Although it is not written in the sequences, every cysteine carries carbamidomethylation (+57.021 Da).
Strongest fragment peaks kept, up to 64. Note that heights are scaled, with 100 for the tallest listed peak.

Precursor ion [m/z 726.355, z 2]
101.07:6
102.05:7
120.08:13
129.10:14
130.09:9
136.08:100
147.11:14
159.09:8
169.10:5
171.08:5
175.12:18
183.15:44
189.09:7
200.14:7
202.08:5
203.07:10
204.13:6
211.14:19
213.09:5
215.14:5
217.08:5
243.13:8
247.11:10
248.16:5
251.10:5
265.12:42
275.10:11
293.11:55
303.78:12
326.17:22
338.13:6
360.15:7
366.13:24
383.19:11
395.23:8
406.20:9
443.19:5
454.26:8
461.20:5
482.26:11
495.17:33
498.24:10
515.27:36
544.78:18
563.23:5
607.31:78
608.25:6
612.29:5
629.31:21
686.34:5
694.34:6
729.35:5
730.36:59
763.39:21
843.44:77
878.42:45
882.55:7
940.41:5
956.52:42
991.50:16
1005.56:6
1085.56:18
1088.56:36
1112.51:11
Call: EYAPIDGVPDFTK (99%)
Chemical formula: C67H98N14O22 | Theoretical neutral mass: 1450.6980 Da | Matched intensity: 55% | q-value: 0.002 | From protein: Aspartate aminotransferase, mitochondrial (LOC116288528, A0A6P8H6T5) | Location: 91-103
Peak identities: 147.11 -> y1, 248.16 -> y2, 395.23 -> y3, 607.31 -> y5, 763.39 -> y7, 878.42 -> y8, 991.50 -> y9, 1088.56 -> y10, 544.78 -> y10²⁺, 293.11 -> b2, 461.20 -> b4, 129.10 -> y1-H2O, 130.09 -> y1-NH3, 275.10 -> b2-H2O, 443.19 -> b4-H2O, 102.05 -> a1, 265.12 -> a2, 169.10 -> internal AP, 183.15 -> internal PI-CO, 211.14 -> internal PI, 213.09 -> internal PD, 326.17 -> internal PID, 360.15 -> internal PDF, 383.19 -> internal PIDG, 482.26 -> internal PIDGV, 120.08 -> imm F, 136.08 -> imm Y

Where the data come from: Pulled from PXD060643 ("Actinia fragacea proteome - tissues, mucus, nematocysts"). Taxon: Actinia fragacea. The peptides result from digestion with trypsin. MS/MS on Q Exactive HF, fragmentation by HCD.